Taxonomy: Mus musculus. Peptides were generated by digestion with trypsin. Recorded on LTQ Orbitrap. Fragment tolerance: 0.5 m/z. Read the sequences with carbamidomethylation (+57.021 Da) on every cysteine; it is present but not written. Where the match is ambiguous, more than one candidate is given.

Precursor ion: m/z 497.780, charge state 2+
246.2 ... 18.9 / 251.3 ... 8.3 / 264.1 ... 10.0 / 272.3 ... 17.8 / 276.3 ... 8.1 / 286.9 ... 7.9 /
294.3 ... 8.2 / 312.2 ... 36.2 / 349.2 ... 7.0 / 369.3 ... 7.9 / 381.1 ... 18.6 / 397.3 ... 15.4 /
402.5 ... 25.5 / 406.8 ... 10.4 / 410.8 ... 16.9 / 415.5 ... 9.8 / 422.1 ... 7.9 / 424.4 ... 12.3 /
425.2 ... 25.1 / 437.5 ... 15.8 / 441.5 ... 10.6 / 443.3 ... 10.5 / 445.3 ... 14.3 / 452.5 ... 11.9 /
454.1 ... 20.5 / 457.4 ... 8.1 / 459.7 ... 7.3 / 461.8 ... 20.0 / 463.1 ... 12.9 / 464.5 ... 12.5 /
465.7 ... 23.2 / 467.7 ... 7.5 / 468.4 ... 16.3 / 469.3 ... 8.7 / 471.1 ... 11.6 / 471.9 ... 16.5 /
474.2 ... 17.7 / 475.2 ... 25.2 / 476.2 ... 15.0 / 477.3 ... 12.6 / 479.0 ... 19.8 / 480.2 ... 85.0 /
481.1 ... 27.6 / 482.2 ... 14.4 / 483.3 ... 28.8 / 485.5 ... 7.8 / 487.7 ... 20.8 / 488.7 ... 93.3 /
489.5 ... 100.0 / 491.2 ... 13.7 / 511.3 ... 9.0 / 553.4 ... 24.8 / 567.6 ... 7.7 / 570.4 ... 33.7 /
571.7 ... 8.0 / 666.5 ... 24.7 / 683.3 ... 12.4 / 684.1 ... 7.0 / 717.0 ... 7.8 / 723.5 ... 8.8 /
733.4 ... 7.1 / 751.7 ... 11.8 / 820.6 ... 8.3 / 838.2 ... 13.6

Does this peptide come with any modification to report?
No modifications to list.

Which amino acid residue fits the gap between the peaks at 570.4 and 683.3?
A gap of 112.9 fits leucine or isoleucine (L/I), residue mass 113.1.

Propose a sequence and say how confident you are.
SSHIAARPR
Probability: 99%

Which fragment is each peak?
- 488.7: parent-H2O++
- 312.2: b3
- 570.4: y5
- 425.2: b4
- 272.3: y2
- 683.3: y6
- 723.5: b7
- 820.6: y7 or b8
- 294.3: b3-H2O

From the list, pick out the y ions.
y2, y5 and y6.

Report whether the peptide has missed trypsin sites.
Missed sites: 0.

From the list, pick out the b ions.
b3, b4 and b7.